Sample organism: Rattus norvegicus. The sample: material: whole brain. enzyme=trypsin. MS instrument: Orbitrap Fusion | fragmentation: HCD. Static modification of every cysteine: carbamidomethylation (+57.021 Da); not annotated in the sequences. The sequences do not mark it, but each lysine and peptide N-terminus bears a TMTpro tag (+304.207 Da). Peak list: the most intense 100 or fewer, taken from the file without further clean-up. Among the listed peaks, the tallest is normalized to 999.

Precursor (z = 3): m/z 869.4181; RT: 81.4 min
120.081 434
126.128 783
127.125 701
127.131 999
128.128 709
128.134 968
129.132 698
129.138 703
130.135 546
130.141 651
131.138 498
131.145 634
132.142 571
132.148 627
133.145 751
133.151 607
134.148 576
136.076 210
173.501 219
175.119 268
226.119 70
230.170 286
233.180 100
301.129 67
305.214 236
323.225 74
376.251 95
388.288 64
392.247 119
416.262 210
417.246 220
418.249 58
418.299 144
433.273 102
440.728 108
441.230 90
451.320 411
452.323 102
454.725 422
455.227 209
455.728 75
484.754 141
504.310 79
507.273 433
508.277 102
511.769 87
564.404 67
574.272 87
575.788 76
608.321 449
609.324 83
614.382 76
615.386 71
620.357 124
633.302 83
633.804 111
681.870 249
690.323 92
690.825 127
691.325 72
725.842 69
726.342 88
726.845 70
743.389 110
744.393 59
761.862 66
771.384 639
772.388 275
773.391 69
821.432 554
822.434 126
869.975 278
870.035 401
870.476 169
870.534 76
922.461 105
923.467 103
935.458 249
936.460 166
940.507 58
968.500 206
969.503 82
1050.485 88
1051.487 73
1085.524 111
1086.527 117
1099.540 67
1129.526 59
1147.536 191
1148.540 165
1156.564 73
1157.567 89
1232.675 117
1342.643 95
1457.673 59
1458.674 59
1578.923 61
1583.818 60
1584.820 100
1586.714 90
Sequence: SSEYHLEDNAAYYLNDLER, confident
Modified residues: only the fixed ones
Chemical formula: C108[13C]7H169N27[15N]2O40
Theoretical neutral mass: 2605.2257 Da
Error: +2.6 ppm
Bond coverage: 12 of 18
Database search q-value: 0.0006
Source protein: Guanine nucleotide-binding protein G(z) subunit alpha (Gnaz, P19627)
Neutral mass: 2605.232 Da
Assigned peaks: y1 175.119, y3 417.246, y7 922.461, y8 1085.524, y9 1156.564, b1 392.247, b3 608.321, b4 771.384, b5^2 454.725, b7^2 575.788, b8^2 633.302, b9^2 690.323, b10^2 725.842, a4 743.389, imm Y 136.076, tag ion 305.214, tag reporter 126.128, tag reporter 127.125, tag reporter 127.131, tag reporter 128.128, tag reporter 128.134, tag reporter 129.132, tag reporter 129.138, tag reporter 130.135, tag reporter 130.141, tag reporter 131.138, tag reporter 131.145, tag reporter 132.142, tag reporter 132.148, tag reporter 133.145, tag reporter 133.151, tag reporter 134.148, y3+i 418.249, b5^2+i 455.227, b5^2+2i 455.728, b3+i 609.324, b8^2+i 633.804, b9^2+i 690.825, b9^2+2i 691.325, b10^2+i 726.342, b10^2+2i 726.845, a4+i 744.393, b4+i 772.388, b4+2i 773.391, y7+i 923.467, y8+i 1086.527, y9+i 1157.567